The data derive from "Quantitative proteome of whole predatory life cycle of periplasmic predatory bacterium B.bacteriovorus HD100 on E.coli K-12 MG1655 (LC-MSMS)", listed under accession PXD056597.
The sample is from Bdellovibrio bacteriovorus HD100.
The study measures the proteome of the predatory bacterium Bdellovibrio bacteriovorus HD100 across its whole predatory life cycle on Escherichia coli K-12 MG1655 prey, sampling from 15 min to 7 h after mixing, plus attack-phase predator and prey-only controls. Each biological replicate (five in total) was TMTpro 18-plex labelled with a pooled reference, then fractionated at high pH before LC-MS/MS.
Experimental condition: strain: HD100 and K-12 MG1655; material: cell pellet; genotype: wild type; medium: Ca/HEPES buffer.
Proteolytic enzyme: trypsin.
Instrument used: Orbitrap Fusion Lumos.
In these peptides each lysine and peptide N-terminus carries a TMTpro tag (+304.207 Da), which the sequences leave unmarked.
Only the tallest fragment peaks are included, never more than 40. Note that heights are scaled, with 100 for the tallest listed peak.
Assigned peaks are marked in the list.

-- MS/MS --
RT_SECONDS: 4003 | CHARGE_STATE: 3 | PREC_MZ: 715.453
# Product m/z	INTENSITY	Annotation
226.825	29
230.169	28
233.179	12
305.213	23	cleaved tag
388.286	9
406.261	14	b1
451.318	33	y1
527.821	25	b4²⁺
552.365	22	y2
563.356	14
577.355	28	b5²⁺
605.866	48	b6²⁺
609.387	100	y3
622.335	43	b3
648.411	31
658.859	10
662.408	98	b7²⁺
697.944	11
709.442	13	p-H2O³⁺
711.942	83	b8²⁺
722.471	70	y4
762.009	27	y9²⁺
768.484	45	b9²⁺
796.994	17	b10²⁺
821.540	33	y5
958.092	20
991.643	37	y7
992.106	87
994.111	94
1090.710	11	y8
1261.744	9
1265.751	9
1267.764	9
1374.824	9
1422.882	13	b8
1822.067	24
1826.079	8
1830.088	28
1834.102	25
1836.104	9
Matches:
1. TTDKVGLVIGTK: confident
Modified residues: only the fixed ones
Formula: C78[13C]21H173N17[15N]6O27
Theoretical neutral mass: 2143.3398 Da
Matched intensity: 62%
Cleavages seen: 10 of 11
Source protein: DNA gyrase subunit A (gyrA, Q6MRR7)
Residues: 745-756
Precursor neutral mass: 2143.337 Da